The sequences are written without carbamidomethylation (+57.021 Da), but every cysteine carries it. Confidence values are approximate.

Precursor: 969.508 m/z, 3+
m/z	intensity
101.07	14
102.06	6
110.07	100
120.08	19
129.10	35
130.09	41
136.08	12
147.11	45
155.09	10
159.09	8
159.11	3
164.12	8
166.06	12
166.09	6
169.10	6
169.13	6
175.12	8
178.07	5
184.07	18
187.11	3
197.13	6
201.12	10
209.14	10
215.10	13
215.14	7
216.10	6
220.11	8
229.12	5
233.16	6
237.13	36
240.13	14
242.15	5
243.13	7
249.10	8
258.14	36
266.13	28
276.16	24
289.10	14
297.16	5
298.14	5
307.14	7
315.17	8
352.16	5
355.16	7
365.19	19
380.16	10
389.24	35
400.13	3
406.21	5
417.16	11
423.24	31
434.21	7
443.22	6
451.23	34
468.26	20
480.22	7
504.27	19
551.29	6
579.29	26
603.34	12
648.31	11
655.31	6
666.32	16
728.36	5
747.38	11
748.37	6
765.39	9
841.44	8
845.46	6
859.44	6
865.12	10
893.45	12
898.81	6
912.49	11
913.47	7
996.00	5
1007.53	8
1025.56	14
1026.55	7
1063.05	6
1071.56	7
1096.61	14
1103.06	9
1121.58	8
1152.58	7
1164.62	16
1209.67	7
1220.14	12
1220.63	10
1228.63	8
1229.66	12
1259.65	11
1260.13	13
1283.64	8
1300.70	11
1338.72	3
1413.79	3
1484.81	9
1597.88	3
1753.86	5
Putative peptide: VDVHQSVQCQQLALALRDE(+14.02)VVDLEK
Assignment confidence: 80%
Other possibilities: VDVHQSVQCQQLALALR(+14.02)DEVVDLEK (5%)
Positional isomers that this scan does not fully resolve.
Species: Neurospora crassa; Neutral mass: 2905.502 Da
Peak identities, taking the likeliest candidate:
147.11	y1+ +K
276.16	y2+ +E
389.24	y3+ +L
504.27	y4+ +D
603.34	y5+ +V
845.46	y7+ +E(+14.02)V
423.24	y7++
1229.66	y10+ +LRD
1300.70	y11+ +A
1413.79	y12+ +L
1484.81	y13+ +A
1007.53	y17++
1071.56	y18++ +Q
1164.62	y20++ +SV
1228.63	y21++ +Q
865.12	y22+++ +H
215.10	b2+ +VD
451.23	b4+ +VH
579.29	b5+ +Q
666.32	b6+ +S
765.39	b7+ +V
893.45	b8+ +Q
655.31	b11++ +CQQ
1103.06	b19++
1152.58	b20++ +V
1259.65	b22++ +VD
129.10	y1-H2O+
130.09	y1-NH3+
258.14	y2-H2O+
1063.05	y18-NH3++
1220.14	y21-NH3++
648.31	b6-H2O+
747.38	b7-H2O+
748.37	b7-NH3+
187.11	a2+
551.29	a5+
201.12	internal DL-CO
209.14	internal VH-CO
215.14	internal E(+14.02)V-CO
216.10	internal QS
229.12	internal DL
237.13	internal VH
242.15	internal QL
243.13	internal E(+14.02)V
266.13	internal HQ
289.10	internal QC
297.16	internal QSV-H2O
315.17	internal QSV
352.16	internal DVH
365.19	internal VHQ
417.16	internal QCQ
443.22	internal QSVQ
480.22	internal DVHQ
101.07	immonium Q
102.06	immonium E
110.07	immonium H

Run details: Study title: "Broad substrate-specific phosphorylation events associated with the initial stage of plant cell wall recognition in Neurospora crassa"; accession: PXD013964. The sample was sourced from Neurospora crassa. The study asks how Neurospora crassa changes protein phosphorylation in the first minutes after sensing plant cell wall-related sugars. Sucrose-grown wild-type mycelium was starved briefly, then shifted for 2 min to D-galacturonic acid plus L-rhamnose, D-glucose, D-xylose, cellobiose or glucomannodextrins, or kept for 1 h without carbon, with 4 biological replicates. Global proteome and IMAC-enriched phosphoproteome were measured label-free. Conditions of this sample: strain: FGSC 2489; genotype: wild type; medium: Vogel's salts, pre-grown on 2% sucrose; treatment: cellobiose; dose: 0.5%; time: 2 minute. Peptides were generated by digestion with trypsin. Acquisition was done on Q Exactive.